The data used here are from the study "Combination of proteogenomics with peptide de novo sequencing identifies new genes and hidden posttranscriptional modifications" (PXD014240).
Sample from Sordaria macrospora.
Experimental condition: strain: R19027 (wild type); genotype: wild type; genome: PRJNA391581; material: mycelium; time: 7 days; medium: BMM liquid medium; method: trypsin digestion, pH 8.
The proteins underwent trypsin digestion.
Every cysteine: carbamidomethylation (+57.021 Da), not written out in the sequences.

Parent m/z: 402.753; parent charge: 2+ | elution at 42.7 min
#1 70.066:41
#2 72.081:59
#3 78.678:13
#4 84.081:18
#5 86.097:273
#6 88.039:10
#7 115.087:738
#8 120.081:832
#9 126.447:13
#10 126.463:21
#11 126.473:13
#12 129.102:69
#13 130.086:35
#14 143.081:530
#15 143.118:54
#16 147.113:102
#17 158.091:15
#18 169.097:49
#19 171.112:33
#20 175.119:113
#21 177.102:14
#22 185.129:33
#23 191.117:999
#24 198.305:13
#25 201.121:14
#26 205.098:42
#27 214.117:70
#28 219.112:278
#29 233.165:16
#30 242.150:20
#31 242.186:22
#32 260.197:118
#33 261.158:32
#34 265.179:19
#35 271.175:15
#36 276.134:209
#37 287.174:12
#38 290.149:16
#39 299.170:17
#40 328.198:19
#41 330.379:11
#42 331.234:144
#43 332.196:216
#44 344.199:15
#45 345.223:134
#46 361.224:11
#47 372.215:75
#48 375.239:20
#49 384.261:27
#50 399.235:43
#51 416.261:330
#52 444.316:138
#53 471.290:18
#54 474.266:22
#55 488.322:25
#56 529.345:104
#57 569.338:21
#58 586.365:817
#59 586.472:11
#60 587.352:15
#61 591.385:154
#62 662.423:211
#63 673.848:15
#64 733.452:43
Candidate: AAAFLALK [99%]
Share of listed intensity explained: 50%; Backbone bonds with an ion: 7 of 7; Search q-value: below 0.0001; Order taken from the database: none
Ion assignments: 147.11 (y(1)+) | 260.20 (y(2)+) | 331.23 (y(3)+) | 444.32 (y(4)+) | 591.39 (y(5)+) | 662.42 (y(6)+) | 733.45 (y(7)+) | 143.08 (b(2)+) | 214.12 (b(3)+) | 474.27 (b(5)+) | 129.10 (y(1)-H2O+) | 130.09 (y(1)-NH3+) | 242.19 (y(2)-H2O+) | 115.09 (a(2)+) | 185.13 (int. LA) | 233.17 (int. FL-CO) | 261.16 (int. FL) | 290.15 (int. AAF) | 332.20 (int. AFL) | 84.08 (imm(K-NH3)) | 86.10 (imm(L/I)) | 120.08 (imm(F))
Likely interfering peptide: AFGLAGIR/2 at m/z 402.74, with 175.12 (y(1)+) | 219.11 (b(2)+) | 276.13 (b(3)+) | 345.22 (y(3)+) | 416.26 (y(4)+) | 529.35 (y(5)+) | 586.37 (y(6)+)